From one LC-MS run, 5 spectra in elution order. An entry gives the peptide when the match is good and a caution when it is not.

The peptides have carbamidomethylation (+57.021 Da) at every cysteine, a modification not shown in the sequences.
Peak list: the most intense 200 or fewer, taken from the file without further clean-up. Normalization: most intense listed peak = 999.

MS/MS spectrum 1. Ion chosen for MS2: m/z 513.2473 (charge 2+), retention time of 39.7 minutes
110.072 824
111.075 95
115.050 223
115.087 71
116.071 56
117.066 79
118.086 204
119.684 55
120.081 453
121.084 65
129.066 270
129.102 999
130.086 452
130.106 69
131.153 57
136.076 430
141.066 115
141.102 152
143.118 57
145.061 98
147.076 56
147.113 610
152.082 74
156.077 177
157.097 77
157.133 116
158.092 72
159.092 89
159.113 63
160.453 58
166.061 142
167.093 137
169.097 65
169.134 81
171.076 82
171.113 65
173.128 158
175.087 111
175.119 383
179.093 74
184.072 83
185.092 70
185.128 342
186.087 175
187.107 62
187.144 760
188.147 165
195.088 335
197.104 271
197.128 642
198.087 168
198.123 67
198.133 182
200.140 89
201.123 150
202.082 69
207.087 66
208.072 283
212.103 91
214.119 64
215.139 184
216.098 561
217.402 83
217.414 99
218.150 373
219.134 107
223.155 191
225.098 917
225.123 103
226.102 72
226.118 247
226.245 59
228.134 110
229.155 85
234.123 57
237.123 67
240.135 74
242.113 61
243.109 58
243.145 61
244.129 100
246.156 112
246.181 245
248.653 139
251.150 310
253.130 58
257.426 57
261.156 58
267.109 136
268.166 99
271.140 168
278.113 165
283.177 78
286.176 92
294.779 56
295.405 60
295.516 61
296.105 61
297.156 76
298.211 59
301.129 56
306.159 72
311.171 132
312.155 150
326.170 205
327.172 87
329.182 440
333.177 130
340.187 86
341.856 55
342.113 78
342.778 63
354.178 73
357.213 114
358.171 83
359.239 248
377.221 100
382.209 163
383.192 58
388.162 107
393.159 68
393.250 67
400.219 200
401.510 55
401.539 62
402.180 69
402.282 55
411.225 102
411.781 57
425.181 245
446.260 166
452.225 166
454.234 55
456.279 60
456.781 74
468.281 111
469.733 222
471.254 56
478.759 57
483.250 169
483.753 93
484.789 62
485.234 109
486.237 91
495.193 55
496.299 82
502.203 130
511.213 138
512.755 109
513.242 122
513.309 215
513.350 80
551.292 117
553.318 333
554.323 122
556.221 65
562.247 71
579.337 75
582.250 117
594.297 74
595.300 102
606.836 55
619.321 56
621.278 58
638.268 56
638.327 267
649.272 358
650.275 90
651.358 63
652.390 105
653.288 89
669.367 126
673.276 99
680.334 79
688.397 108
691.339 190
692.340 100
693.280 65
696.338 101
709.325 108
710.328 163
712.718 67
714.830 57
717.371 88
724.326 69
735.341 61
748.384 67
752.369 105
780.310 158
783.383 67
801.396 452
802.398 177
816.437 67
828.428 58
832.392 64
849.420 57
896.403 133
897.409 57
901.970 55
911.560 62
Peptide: SHYNFMVK (very high)
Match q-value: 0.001
Fragment matches: 147.113 [y_1] | 246.181 [y_2] | 377.221 [y_3] | 638.327 [y_5] | 801.396 [y_6] | 469.733 [y_7^2+] | 225.098 [b_2] | 388.162 [b_3] | 502.203 [b_4] | 649.272 [b_5] | 780.310 [b_6] | 129.102 [y_1-H2O] | 130.086 [y_1-NH3] | 229.155 [y_2-NH3] | 207.087 [b_2-H2O] | 197.104 [a_2] | 621.278 [a_5] | 393.159 [int NFM] | 425.181 [int YNF] | 556.221 [int YNFM] | 110.072 [Imm-H] | 120.081 [Imm-F] | 136.076 [Imm-Y] | 111.075 [Imm-H iso1] | 121.084 [Imm-F iso1] | 130.106 [y_1-H2O iso1] | 226.102 [b_2 iso1] | 650.275 [b_5 iso1] | 802.398 [y_6 iso1]

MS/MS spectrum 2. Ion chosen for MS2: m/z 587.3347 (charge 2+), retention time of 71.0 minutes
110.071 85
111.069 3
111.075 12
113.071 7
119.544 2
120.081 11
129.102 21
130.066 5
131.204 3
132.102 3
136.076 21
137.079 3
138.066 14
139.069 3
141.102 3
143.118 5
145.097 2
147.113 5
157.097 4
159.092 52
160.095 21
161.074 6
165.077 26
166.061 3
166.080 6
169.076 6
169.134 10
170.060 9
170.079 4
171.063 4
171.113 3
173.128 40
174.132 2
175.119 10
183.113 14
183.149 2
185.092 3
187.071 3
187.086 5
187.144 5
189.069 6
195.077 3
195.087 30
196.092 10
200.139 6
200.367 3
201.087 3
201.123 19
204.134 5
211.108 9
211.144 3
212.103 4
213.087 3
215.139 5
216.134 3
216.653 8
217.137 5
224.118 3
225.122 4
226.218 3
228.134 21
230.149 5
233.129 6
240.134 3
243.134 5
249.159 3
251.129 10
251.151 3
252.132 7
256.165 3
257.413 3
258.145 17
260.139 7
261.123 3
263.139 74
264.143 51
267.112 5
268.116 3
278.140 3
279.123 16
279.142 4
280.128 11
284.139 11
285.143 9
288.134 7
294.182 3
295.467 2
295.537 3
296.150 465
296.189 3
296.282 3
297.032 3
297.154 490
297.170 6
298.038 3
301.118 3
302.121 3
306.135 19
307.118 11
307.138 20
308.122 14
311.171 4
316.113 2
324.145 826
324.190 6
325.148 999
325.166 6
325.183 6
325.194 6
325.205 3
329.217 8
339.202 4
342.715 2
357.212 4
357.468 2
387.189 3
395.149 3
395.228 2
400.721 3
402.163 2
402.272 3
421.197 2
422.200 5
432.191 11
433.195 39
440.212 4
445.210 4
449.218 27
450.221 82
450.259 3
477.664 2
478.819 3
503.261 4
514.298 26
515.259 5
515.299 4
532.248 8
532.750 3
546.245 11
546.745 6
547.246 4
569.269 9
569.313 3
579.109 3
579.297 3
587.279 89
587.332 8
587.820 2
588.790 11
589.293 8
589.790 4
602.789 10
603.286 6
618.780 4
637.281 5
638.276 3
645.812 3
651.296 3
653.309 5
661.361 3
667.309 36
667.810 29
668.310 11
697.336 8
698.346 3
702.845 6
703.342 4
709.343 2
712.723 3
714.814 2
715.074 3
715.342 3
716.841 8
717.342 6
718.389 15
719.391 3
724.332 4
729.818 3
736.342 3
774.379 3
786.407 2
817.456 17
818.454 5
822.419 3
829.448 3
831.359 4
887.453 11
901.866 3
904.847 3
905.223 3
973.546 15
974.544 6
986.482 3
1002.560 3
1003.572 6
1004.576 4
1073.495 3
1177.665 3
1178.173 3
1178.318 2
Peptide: TVGVVGFPNVGK (moderate)
Fragment matches: 147.113 [y_1] | 204.134 [y_2] | 514.298 [y_5] | 661.361 [y_6] | 718.389 [y_7] | 817.456 [y_8] | 973.546 [y_10] | 201.123 [b_2] | 258.145 [b_3] | 357.212 [b_4] | 129.102 [y_1-H2O] | 400.721 [y_8-NH3^2+] | 183.113 [b_2-H2O] | 240.134 [b_3-H2O] | 339.202 [b_4-H2O] | 173.128 [a_2] | 230.149 [a_3] | 329.217 [a_4] | 587.332 [p^2+] | 120.081 [Imm-F] | 174.132 [a_2 iso1] | 515.299 [y_5 iso1] | 719.391 [y_7 iso1] | 818.454 [y_8 iso1] | 974.544 [y_10 iso1]

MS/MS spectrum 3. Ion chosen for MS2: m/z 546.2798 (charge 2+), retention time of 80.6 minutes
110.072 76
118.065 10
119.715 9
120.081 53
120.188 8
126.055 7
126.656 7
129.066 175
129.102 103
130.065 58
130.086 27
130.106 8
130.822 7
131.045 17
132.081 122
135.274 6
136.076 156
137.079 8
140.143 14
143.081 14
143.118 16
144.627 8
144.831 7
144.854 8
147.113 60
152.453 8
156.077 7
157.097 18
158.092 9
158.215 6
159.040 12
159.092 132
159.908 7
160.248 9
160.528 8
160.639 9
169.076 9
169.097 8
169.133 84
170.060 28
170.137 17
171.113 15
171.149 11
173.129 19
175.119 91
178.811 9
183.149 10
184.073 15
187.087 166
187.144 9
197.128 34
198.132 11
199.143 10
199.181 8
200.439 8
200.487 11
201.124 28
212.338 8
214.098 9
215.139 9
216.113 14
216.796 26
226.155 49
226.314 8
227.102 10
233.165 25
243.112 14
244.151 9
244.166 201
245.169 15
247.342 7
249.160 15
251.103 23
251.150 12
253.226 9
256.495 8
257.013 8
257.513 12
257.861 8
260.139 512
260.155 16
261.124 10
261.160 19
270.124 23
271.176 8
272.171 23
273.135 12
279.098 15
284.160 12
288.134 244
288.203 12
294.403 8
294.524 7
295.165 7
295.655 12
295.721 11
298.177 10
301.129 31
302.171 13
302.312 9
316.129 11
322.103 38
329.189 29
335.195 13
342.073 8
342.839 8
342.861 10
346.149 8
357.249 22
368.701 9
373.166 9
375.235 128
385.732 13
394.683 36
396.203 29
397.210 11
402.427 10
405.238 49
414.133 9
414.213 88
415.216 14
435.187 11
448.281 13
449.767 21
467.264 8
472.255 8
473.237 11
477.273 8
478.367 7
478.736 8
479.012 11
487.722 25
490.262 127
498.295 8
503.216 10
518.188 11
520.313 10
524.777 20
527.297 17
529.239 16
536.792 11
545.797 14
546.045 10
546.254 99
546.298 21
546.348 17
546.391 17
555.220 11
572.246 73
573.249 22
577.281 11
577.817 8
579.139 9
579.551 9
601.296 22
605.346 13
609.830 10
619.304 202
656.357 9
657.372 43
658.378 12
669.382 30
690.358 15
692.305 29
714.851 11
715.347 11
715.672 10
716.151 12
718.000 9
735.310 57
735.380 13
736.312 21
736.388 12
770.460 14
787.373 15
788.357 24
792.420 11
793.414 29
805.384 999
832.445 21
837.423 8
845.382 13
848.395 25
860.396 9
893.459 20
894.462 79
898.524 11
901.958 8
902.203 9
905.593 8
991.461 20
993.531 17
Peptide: (+43.01)-DYLHYIPK (low)
Fragment matches: 147.113 [y_1] | 244.166 [y_2] | 357.249 [y_3] | 520.313 [y_4] | 657.372 [y_5] | 329.189 [y_5^2+] | 770.460 [y_6] | 385.732 [y_6^2+] | 467.264 [y_7^2+] | 159.040 [b_1] | 322.103 [b_2] | 435.187 [b_3] | 572.246 [b_4] | 735.310 [b_5] | 848.395 [b_6] | 129.102 [y_1-H2O] | 130.086 [y_1-NH3] | 226.155 [y_2-H2O] | 131.045 [a_1] | 110.072 [Imm-H] | 136.076 [Imm-Y] | 130.106 [y_1-H2O iso1] | 137.079 [Imm-Y iso1] | 245.169 [y_2 iso1] | 573.249 [b_4 iso1] | 658.378 [y_5 iso1] | 736.312 [b_5 iso1]

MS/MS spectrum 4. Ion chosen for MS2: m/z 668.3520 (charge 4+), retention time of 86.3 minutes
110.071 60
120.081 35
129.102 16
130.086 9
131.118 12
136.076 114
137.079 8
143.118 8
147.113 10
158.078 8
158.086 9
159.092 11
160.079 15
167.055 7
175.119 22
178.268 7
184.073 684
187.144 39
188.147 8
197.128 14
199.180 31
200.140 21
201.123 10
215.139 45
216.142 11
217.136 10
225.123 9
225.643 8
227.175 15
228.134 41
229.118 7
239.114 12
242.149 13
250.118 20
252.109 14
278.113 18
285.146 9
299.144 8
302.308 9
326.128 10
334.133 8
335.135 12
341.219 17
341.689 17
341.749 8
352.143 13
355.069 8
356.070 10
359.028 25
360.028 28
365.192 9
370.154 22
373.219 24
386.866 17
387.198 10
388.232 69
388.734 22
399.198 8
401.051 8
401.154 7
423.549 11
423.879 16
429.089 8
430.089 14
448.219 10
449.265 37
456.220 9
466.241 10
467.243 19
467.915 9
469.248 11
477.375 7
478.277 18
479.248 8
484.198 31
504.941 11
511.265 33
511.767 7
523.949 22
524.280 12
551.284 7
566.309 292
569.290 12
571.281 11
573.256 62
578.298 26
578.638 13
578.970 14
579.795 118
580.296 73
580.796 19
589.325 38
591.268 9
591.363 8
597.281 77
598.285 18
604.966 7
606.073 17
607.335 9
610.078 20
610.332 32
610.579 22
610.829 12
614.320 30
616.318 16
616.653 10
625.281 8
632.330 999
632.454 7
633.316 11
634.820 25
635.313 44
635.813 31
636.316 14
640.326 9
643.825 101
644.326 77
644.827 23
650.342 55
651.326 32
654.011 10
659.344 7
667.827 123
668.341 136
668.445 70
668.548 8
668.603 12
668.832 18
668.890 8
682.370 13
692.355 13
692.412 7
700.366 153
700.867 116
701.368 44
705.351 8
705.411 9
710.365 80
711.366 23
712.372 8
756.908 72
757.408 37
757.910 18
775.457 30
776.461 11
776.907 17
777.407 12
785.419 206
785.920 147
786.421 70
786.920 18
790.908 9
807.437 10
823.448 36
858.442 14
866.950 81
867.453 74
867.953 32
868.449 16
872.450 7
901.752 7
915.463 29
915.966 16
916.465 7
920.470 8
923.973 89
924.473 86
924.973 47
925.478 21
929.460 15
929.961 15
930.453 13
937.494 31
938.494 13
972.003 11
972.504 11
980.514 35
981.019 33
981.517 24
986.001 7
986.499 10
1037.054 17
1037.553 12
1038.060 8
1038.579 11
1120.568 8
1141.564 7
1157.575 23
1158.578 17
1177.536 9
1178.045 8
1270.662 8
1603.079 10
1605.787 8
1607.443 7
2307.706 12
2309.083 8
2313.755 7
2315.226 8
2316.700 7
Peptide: MTHNLLINYGLLQHMDVFRPTR picked at isotope +1 (very high)
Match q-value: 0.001
Fragment matches: 175.119 [y_1] | 373.219 [y_3] | 775.457 [y_6] | 388.232 [y_6^2+] | 511.265 [y_8^2+] | 579.795 [y_9^2+] | 386.866 [y_9^3+] | 643.825 [y_10^2+] | 700.366 [y_11^2+] | 467.243 [y_11^3+] | 756.908 [y_12^2+] | 504.941 [y_12^3+] | 785.419 [y_13^2+] | 523.949 [y_13^3+] | 866.950 [y_14^2+] | 578.298 [y_14^3+] | 923.973 [y_15^2+] | 616.318 [y_15^3+] | 980.514 [y_16^2+] | 654.011 [y_16^3+] | 1037.054 [y_17^2+] | 610.078 [y_20^4+] | 370.154 [b_3] | 484.198 [b_4] | 597.281 [b_5] | 299.144 [b_5^2+] | 710.365 [b_6] | 823.448 [b_7] | 937.494 [b_8] | 469.248 [b_8^2+] | 1157.575 [b_10] | 1270.662 [b_11] | 1141.564 [y_9-NH3] | 571.281 [y_9-NH3^2+] | 634.820 [y_10-H2O^2+] | 635.313 [y_10-NH3^2+] | 776.907 [y_13-NH3^2+] | 858.442 [y_14-NH3^2+] | 915.463 [y_15-NH3^2+] | 972.003 [y_16-NH3^2+] | 352.143 [b_3-H2O] | 692.355 [b_6-H2O] | 920.470 [b_8-NH3] | 569.290 [a_5] | 682.370 [a_6] | 335.135 [int NYG] | 341.219 [int NLL] | 365.192 [int HNL] | 448.219 [int INYG] | 466.241 [int THNL] | 478.277 [int HNLL] | 110.071 [Imm-H] | 120.081 [Imm-F] | 136.076 [Imm-Y] | 137.079 [Imm-Y iso1] | 387.198 [y_9^3+ iso1] | 388.734 [y_6^2+ iso1] | 511.767 [y_8^2+ iso1] | 524.280 [y_13^3+ iso1] | 578.638 [y_14^3+ iso1] | 578.970 [y_14^3+ iso2] | 580.296 [y_9^2+ iso1] | 580.796 [y_9^2+ iso2] | 598.285 [b_5 iso1] | 610.332 [y_20^4+ iso1] | 610.579 [y_20^4+ iso2] | 610.829 [y_20^4+ iso3] | 616.653 [y_15^3+ iso1] | 635.813 [y_10-NH3^2+ iso1] | 636.316 [y_10-NH3^2+ iso2] | 644.326 [y_10^2+ iso1] | 644.827 [y_10^2+ iso2] | 700.867 [y_11^2+ iso1] | 701.368 [y_11^2+ iso2] | 711.366 [b_6 iso1] | 712.372 [b_6 iso2] | 757.408 [y_12^2+ iso1] | 757.910 [y_12^2+ iso2] | 776.461 [y_6 iso1] | 777.407 [y_13-NH3^2+ iso1] | 785.920 [y_13^2+ iso1] | 786.421 [y_13^2+ iso2] | 786.920 [y_13^2+ iso3] | 867.453 [y_14^2+ iso1] | 867.953 [y_14^2+ iso2] | 868.449 [y_14^2+ iso3] | 915.966 [y_15-NH3^2+ iso1] | 916.465 [y_15-NH3^2+ iso2] | 924.473 [y_15^2+ iso1] | 924.973 [y_15^2+ iso2] | 925.478 [y_15^2+ iso3] | 938.494 [b_8 iso1] | 972.504 [y_16-NH3^2+ iso1] | 981.019 [y_16^2+ iso1] | 981.517 [y_16^2+ iso2] | 1037.553 [y_17^2+ iso1] | 1038.060 [y_17^2+ iso2] | 1158.578 [b_10 iso1]

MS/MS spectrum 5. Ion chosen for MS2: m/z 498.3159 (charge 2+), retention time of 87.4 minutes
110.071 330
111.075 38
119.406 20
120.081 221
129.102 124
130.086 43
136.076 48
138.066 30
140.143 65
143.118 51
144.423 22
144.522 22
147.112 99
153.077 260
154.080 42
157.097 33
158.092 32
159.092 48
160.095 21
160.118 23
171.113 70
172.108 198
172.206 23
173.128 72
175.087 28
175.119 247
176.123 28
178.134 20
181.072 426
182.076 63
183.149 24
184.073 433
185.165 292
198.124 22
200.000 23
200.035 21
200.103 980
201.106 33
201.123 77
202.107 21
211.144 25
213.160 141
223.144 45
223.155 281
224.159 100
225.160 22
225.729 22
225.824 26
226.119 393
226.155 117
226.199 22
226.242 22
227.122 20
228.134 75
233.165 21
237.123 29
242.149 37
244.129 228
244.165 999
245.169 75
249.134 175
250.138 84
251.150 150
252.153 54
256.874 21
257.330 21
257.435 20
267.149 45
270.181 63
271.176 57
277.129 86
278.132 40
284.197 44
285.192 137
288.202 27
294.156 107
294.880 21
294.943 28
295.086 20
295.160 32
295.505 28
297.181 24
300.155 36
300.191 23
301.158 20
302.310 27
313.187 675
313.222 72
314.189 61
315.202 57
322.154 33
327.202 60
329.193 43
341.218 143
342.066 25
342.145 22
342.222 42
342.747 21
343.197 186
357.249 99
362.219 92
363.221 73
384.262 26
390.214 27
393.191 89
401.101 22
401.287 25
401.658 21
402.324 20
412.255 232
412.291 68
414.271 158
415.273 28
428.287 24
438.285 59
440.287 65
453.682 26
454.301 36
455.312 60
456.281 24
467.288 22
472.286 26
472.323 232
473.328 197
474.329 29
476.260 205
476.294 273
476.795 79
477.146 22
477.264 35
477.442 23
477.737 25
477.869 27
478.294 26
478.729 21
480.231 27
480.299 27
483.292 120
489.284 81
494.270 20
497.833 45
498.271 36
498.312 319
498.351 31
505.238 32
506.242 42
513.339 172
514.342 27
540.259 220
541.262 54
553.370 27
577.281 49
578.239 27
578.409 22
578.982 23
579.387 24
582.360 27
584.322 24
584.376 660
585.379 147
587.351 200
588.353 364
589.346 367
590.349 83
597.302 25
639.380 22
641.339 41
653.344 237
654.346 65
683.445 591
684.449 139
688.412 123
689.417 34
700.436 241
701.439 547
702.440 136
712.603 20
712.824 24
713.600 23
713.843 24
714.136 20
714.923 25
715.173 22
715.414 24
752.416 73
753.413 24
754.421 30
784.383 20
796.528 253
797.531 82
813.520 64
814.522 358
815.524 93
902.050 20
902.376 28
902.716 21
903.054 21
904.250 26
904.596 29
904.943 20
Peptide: (+43.01)-GVLVAVGLPK (high)
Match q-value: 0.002
Fragment matches: 147.112 [y_1] | 244.165 [y_2] | 357.249 [y_3] | 414.271 [y_4] | 513.339 [y_5] | 584.376 [y_6] | 683.445 [y_7] | 796.528 [y_8] | 200.103 [b_2] | 313.187 [b_3] | 412.255 [b_4] | 483.292 [b_5] | 582.360 [b_6] | 639.380 [b_7] | 129.102 [y_1-H2O] | 130.086 [y_1-NH3] | 226.155 [y_2-H2O] | 172.108 [a_2] | 285.192 [a_3] | 384.262 [a_4] | 498.312 [p^2+] | 228.134 [int AVG] | 270.181 [int VAV] | 284.197 [int LVA] | 327.202 [int VAVG] | 341.218 [int AVGL] | 201.106 [b_2 iso1] | 245.169 [y_2 iso1] | 314.189 [b_3 iso1] | 342.222 [int AVGL iso1] | 415.273 [y_4 iso1] | 514.342 [y_5 iso1] | 585.379 [y_6 iso1] | 684.449 [y_7 iso1] | 797.531 [y_8 iso1]

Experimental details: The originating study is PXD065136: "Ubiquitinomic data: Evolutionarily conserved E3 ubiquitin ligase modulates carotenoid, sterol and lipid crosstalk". Biological source: Phaffia rhodozyma. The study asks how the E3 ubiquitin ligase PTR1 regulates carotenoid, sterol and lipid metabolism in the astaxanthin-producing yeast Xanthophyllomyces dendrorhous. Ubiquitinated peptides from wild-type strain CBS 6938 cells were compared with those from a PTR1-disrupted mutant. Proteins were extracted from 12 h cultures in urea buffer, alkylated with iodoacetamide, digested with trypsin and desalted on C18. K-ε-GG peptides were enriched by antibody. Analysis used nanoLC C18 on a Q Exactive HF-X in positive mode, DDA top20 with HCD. Protein digestion was performed with trypsin. Spectra were acquired by HCD fragmentation; the instrument was Q Exactive HF-X.